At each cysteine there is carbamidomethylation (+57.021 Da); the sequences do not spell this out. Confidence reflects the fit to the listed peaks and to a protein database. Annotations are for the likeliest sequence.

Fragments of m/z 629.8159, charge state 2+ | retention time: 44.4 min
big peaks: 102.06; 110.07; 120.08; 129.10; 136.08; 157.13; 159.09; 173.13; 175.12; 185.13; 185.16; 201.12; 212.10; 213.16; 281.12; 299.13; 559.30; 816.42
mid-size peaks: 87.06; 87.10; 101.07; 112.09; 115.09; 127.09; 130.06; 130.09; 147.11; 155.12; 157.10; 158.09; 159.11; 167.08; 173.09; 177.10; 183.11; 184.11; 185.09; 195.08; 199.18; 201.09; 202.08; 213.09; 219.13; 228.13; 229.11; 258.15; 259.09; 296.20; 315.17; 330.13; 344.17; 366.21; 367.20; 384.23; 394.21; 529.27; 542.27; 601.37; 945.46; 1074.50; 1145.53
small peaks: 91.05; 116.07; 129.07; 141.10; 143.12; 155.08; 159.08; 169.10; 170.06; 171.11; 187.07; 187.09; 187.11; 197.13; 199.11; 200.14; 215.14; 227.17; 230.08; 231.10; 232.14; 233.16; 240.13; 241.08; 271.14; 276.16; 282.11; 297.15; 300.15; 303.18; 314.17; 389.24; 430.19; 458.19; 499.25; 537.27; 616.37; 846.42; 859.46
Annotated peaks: E immonium at 102.06; R-NH3 immonium at 112.09; a2 at 157.13; y1-NH3 at 158.09; W immonium at 159.09; y1 at 175.12; b2 at 185.13; b3 at 314.17; AEE internal at 330.13; y2-NH3 at 344.17; y4-NH3 at 542.27; y4 at 559.30; y6 at 816.42; y7 at 945.46; y8 at 1074.50; y9 at 1145.53
Proposed sequence: IAEEWAPTWR
ID confidence: 99%
Runners-up: none close
Calculated monoisotopic mass: 1257.6142 Da
Matched intensity: 23%
Bond coverage: 6 of 9
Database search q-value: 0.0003
Neutral mass: 1257.617 Da

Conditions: The protein sample was treated with trypsin for digestion. Fragmentation method: HCD.